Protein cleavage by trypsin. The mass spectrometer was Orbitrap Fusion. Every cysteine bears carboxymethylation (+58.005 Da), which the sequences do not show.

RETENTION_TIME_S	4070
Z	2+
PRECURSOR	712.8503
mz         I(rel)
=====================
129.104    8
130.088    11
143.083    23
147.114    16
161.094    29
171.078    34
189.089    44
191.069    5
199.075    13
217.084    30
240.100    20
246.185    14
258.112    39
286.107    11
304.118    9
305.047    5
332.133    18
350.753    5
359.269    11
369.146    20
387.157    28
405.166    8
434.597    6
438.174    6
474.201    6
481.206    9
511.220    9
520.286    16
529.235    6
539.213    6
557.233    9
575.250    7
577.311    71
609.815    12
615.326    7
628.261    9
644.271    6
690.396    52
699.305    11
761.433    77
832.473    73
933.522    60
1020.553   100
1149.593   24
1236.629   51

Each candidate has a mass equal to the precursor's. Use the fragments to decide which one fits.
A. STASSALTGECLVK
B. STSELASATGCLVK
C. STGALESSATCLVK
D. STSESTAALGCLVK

Which one? D, STSESTAALGCLVK. The counts of b and y ions that match are 6 for A, 10 for B, 6 for C and 14 for D.

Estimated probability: 0.99
Marked peaks:
y10	1020.55
y7	761.43
y8	832.47
y5	577.31
y9	933.52
y6	690.40
y12	1236.63
b2	189.09
b3-H2O	258.11
b2-H2O	171.08
int(SE)	217.08
a2	161.09
b4-H2O	387.16
y11	1149.59
int(AA)	143.08
int(LGC)	332.13
y4	520.29
y1	147.11
y2	246.19
int(SE-H2O)	199.08
y12-H2O^2	609.82
y3	359.27
y1-NH3	130.09
int(SES-H2O)	286.11
int(SES)	304.12
y1-H2O	129.10
b4	405.17